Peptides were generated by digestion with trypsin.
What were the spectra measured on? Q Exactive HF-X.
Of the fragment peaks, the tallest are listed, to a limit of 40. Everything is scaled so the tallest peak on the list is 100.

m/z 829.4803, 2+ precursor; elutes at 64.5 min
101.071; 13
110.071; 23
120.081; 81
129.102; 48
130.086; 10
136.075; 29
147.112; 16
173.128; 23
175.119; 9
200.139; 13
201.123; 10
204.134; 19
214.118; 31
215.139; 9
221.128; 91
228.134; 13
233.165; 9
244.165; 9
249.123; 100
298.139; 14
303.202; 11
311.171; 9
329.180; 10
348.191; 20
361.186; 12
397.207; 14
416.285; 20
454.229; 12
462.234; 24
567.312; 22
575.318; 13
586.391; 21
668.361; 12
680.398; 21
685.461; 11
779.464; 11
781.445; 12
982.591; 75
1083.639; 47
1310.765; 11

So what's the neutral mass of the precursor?
A neutral mass of 1656.946 Da follows from (m/z − 1.00728) × 2.

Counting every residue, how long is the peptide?
It has 16 residues.

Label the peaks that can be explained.
249.123 → b(2)
221.128 → a(2)
120.081 → immonium F
982.591 → y(10)
129.102 → y(1)-H2O
1083.639 → y(11)
214.118 → int. VN
462.234 → b(4)
567.312 → int. PAEVGI
586.391 → y(6)
348.191 → b(3)
416.285 → y(4)
204.134 → y(2)
147.112 → y(1)
298.139 → int. PAE
397.207 → int. PAEV
575.318 → b(5)
228.134 → int. NI
200.139 → int. NI-CO
454.229 → int. PAEVG
361.186 → int. FVN
303.202 → y(3)
1310.765 → y(13)
685.461 → y(7)
329.180 → int. NIT
130.086 → y(1)-NH3
215.139 → int. IT
311.171 → int. NIT-H2O

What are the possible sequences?
TFVNITPAEVGILVGK 99%